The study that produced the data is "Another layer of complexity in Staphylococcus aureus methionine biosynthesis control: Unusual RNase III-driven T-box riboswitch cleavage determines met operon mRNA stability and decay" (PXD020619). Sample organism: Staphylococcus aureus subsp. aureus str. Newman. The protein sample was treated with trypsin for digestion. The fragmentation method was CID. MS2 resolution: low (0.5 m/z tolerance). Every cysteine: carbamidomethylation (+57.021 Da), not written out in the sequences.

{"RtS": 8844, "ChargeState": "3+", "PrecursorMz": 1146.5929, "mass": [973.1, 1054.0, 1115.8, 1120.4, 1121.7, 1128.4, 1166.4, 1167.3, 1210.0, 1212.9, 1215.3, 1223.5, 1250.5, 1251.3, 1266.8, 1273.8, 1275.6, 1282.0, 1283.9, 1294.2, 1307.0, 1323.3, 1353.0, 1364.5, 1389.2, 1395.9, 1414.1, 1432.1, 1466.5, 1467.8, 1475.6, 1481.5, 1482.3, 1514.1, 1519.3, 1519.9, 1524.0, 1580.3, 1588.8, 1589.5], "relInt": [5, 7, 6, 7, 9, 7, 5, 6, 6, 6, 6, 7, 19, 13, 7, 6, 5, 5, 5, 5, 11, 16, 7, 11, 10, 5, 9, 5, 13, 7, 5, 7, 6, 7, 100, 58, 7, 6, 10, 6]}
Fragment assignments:
* 1166.4 = y10
* 1223.5 = y11
* 1250.5 = y23^2
* 1307.0 = y24^2
* 1364.5 = y25^2
* 1414.1 = y26^2
* 1519.3 = y28^2
* 1588.8 = b30^2
* 1121.7 = a12 or b31^3
Rank 1: ETGIPIVDIPGGHLGYIQKPEGFADVLLN(+0.98)MWG, less likely, 25% / ETGIPIVDIPGGHLGYIQ(+0.98)KPEGFADVLLNMWG, less likely, 25% / ETGIPIVDIPGGHLGYIQKPEGFADVLLNMWG isolated at M+1, less likely, 10%
Measured neutral mass: 3436.757 Da